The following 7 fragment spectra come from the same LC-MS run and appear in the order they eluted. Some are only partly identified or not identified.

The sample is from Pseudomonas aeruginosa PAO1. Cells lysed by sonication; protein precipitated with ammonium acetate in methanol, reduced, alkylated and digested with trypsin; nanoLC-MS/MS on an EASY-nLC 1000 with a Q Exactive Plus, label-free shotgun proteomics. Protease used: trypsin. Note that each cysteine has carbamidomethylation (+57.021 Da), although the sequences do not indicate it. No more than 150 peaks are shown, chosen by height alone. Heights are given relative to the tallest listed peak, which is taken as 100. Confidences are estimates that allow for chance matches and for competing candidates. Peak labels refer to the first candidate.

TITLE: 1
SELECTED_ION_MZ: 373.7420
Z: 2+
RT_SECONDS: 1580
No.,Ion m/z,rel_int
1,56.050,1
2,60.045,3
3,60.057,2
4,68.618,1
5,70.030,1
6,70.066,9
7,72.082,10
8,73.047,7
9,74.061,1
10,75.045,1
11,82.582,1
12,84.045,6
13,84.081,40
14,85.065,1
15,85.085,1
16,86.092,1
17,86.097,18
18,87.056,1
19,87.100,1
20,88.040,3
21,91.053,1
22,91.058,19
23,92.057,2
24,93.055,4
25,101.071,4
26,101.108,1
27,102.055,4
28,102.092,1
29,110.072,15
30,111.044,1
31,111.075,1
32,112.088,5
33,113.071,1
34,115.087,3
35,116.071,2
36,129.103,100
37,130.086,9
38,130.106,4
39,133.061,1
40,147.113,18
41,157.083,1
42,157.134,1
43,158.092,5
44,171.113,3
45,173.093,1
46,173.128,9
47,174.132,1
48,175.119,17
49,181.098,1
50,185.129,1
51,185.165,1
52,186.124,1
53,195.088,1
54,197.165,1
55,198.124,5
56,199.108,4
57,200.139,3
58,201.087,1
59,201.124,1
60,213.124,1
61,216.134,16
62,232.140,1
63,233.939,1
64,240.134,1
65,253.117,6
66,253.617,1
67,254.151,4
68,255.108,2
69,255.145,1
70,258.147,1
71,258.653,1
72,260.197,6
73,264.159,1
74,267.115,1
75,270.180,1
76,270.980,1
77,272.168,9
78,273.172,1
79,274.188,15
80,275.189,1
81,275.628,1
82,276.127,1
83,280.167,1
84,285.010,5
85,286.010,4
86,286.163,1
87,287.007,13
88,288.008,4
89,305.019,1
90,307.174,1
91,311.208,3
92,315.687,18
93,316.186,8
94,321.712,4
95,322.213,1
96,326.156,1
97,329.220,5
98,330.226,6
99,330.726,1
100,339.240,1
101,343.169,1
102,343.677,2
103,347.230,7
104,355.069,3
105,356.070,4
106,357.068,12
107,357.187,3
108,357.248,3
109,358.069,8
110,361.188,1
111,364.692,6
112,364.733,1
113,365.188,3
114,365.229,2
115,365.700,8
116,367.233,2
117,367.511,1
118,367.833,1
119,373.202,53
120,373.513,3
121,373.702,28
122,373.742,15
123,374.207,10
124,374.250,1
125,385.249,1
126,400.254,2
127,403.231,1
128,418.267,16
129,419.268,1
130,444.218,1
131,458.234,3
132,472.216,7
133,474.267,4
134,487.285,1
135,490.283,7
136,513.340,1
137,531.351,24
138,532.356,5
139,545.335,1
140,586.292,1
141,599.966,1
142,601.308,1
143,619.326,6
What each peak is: 60.045: a1; 84.081: imm. K-NH3; 85.085: imm. K-NH3+i; 86.097: imm. L/I; 87.100: imm. L/I+i; 101.108: imm. K; 129.103: y1-H2O; 130.086: y1-NH3; 130.106: y1-H2O+i; 147.113: y1; 198.124: b2-H2O; 199.108: b2-NH3; 201.124: y4-NH3²⁺; 216.134: b2; 260.197: y2; 311.208: b3-H2O; 321.712: y6-NH3²⁺; 322.213: y6-NH3²⁺+i; 329.220: b3; 330.226: y6²⁺; 330.726: y6²⁺+i; 347.230: y3; 364.733: parent-H2O²⁺; 365.229: parent-NH3²⁺; 373.742: parent²⁺; 400.254: b4; 418.267: y4; 419.268: y4+i; 487.285: b5; 513.340: y5-H2O; 531.351: y5; 532.356: y5+i
Possible sequences:
1. SKIASIK, probability 0.90
Monoisotopic mass: 745.4698 Da | Bonds covered: 6 of 6 | Measured neutral mass: 745.469 Da

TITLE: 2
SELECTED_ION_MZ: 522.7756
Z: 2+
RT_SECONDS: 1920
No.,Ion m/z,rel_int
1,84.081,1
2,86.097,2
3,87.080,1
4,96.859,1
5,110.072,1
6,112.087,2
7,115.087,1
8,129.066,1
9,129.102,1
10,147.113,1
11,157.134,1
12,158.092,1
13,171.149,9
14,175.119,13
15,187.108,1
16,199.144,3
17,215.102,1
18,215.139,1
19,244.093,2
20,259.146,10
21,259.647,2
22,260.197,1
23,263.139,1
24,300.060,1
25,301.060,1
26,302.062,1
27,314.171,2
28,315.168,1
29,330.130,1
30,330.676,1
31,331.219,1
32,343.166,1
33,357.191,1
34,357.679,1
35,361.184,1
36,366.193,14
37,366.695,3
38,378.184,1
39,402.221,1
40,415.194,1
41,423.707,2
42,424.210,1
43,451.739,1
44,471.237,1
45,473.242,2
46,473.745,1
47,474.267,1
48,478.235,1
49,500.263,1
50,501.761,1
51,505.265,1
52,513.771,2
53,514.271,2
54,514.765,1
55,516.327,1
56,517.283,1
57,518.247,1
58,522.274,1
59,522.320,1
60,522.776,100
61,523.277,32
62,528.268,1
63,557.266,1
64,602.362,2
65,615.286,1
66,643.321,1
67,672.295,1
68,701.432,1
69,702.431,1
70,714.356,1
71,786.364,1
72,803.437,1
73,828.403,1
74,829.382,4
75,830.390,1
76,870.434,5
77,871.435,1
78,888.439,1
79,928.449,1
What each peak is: 112.087: imm. R-NH3; 158.092: y1-NH3; 171.149: a2; 175.119: y1; 187.108: int(VD-CO); 199.144: b2; 215.102: int(VD); 259.146: y4²⁺; 259.647: y4²⁺+i; 314.171: b3; 330.130: int(DVD); 357.191: y6-H2O²⁺; 357.679: y6-NH3²⁺; 361.184: y3; 366.193: y6²⁺; 366.695: y6²⁺+i; 415.194: y7-NH3²⁺; 423.707: y7²⁺; 424.210: y7²⁺+i; 473.242: y8²⁺; 473.745: y8²⁺+i; 500.263: y4-NH3; 513.771: parent-H2O²⁺; 514.271: parent-H2O²⁺+i; 517.283: y4; 522.776: parent²⁺; 523.277: parent²⁺+i; 528.268: b5; 615.286: y5-NH3; 714.356: y6-NH3; 828.403: y7-H2O; 829.382: y7-NH3; 830.390: y7-NH3+i; 870.434: b8; 871.435: b8+i; 928.449: y8-NH3
Possible sequences:
1. VVDVDRADR, probability 0.90
Monoisotopic mass: 1043.5360 Da | Bonds covered: 6 of 8 | Measured neutral mass: 1043.537 Da

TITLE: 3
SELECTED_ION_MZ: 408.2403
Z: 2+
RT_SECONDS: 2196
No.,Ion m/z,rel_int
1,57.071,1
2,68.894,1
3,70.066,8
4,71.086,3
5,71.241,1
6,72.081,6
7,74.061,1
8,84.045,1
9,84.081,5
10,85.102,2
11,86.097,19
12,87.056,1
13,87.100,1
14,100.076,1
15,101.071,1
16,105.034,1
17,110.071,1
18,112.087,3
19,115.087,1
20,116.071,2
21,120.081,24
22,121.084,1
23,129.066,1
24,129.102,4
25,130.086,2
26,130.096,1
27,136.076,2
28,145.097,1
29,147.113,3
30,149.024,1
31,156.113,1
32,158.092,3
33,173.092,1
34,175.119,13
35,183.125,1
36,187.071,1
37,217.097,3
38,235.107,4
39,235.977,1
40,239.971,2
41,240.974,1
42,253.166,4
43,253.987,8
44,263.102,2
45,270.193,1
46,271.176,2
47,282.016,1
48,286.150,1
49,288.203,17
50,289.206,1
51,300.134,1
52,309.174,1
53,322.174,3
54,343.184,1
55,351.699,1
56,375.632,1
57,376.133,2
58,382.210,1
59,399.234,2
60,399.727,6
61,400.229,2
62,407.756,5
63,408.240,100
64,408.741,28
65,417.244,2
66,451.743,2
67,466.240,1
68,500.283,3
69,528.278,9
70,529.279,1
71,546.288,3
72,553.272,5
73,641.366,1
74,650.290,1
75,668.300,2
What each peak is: -
Possible sequences: not identified
Measured neutral mass: 814.466 Da

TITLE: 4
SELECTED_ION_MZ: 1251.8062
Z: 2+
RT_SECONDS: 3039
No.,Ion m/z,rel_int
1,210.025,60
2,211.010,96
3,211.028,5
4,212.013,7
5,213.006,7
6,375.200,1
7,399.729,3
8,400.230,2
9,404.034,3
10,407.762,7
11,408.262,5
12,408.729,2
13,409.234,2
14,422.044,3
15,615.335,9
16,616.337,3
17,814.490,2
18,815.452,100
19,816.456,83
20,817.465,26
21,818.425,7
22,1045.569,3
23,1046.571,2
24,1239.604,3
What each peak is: -
Possible sequences: unknown
Measured neutral mass: 2501.598 Da

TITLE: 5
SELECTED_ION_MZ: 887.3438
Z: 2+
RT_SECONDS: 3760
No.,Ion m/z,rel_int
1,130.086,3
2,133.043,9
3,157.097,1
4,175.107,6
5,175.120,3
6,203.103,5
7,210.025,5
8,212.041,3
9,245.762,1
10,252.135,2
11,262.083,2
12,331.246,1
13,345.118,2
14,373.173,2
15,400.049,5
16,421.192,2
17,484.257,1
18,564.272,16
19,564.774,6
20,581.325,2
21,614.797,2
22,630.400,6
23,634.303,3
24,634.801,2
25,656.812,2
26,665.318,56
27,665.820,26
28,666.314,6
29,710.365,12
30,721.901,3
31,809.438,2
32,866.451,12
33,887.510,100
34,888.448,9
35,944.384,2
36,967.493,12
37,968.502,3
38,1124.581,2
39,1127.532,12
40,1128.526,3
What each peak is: -
Possible sequences: no peptide assigned
Measured neutral mass: 1772.673 Da

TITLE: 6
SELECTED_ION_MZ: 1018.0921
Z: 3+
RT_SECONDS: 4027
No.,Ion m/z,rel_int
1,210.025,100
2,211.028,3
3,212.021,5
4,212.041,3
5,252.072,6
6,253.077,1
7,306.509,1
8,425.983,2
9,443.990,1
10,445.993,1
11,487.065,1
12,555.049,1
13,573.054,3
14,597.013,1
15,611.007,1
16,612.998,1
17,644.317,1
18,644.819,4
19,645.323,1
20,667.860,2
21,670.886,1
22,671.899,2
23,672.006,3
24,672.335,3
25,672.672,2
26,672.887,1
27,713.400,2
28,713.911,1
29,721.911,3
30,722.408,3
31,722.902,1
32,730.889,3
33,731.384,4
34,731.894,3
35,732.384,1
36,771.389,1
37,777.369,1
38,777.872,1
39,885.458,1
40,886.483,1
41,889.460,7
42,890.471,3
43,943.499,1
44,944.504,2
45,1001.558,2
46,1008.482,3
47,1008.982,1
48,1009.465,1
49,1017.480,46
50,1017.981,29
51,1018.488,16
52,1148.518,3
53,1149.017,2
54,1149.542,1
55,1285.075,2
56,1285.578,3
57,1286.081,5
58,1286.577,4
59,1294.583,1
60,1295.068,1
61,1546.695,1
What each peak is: -
Possible sequences: unknown
Measured neutral mass: 3051.254 Da

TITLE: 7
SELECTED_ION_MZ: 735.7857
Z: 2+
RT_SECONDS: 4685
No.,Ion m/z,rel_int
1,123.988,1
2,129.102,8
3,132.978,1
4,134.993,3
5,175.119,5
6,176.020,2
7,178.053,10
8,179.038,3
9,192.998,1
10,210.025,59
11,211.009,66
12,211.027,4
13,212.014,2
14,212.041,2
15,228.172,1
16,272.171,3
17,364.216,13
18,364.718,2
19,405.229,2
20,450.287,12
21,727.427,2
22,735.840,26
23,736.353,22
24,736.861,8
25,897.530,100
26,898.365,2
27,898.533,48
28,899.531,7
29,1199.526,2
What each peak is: -
Possible sequences: unidentified
Measured neutral mass: 1469.557 Da